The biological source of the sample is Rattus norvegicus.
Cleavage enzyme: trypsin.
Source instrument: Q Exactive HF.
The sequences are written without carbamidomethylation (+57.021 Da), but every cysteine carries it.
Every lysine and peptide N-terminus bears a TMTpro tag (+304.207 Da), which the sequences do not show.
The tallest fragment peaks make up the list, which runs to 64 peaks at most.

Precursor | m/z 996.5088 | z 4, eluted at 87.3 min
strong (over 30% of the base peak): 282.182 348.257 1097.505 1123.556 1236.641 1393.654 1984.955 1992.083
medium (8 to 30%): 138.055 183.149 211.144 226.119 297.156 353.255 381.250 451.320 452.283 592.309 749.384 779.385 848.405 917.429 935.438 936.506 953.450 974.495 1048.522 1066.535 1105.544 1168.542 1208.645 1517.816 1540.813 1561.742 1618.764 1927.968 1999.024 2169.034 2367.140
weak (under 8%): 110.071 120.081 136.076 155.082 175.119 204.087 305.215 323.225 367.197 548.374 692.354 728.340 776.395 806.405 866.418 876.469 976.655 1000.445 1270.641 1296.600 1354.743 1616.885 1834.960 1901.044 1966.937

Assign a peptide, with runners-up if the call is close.
ENSGSSSIGIPIAVPTPSPPTAGPAPGAAPGSQYGTMTR
Confidence in the match: 99%

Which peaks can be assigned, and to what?
175.119 [y1] | 728.340 [y6] | 1000.445 [y9] | 1097.505 [y10] | 1168.542 [y11] | 1296.600 [y13] | 1393.654 [y14] | 1561.742 [y16] | 1618.764 [y17] | 1984.955 [y21] | 2169.034 [y23] | 2367.140 [y25] | 692.354 [b4] | 779.385 [b5] | 866.418 [b6] | 953.450 [b7] | 1066.535 [b8] | 1123.556 [b9] | 1236.641 [b10] | 1517.816 [b13] | 1616.885 [b14] | 1966.937 [y21-H2O] | 848.405 [b6-H2O] | 935.438 [b7-H2O] | 1048.522 [b8-H2O] | 1105.544 [b9-H2O] | 1208.645 [a10] | 155.082 [internal GP] | 183.149 [internal IP-CO] | 211.144 [internal IP] | 226.119 [internal AGP] | 282.182 [internal PIA] | 297.156 [internal AGPA] | 367.197 [internal PPTA] | 381.250 [internal IGIP] | 136.076 [imm(Y)] | 305.215 [whole tag]

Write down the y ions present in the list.
y1, y6, y9, y10, y11, y13, y14, y16, y17, y21, y23 and y25.

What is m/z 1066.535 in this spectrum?
m/z 1066.535 represents b8, namely the first 8 residues (ENSGSSSI), charge 1+.

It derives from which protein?
Abl-interactor 1 (Abi1, A0A8L2UQ93), residues 245 to 283.